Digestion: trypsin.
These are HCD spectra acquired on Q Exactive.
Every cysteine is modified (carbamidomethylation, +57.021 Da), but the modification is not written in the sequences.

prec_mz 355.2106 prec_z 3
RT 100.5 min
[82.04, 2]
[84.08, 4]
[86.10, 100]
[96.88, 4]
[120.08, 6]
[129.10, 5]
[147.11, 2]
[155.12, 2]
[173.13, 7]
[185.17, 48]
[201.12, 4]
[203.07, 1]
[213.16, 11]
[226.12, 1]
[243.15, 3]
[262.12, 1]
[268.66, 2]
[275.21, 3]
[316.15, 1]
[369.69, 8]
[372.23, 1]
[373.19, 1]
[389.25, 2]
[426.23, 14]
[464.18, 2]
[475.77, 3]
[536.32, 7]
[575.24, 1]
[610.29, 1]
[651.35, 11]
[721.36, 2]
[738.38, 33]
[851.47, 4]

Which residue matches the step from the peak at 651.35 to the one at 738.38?
Between the peaks lies a gap of 87.03, matching serine (S), for which the residue mass is 87.03.

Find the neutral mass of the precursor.
It comes to 1062.610 Da, via (m/z − 1.00728) × 3.

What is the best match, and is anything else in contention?
LVLSDFNKK - very strong

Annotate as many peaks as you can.
imm L/I = 86.10; a2 = 185.17; y6 = 738.38; y7++ = 426.23; b2 = 213.16; y5 = 651.35; y6++ = 369.69; internal-LS-CO = 173.13; y4 = 536.32; imm F = 120.08; y1-H2O = 129.10; internal-LS = 201.12; imm K-NH3 = 84.08; y7 = 851.47; y2 = 275.21; y8++ = 475.77; internal-NK = 243.15; y3 = 389.25; y4++ = 268.66; y1 = 147.11; internal-SDFN = 464.18; y6-NH3 = 721.36; internal-SD = 203.07; internal-LSD = 316.15; y3-NH3 = 372.23; internal-FN = 262.12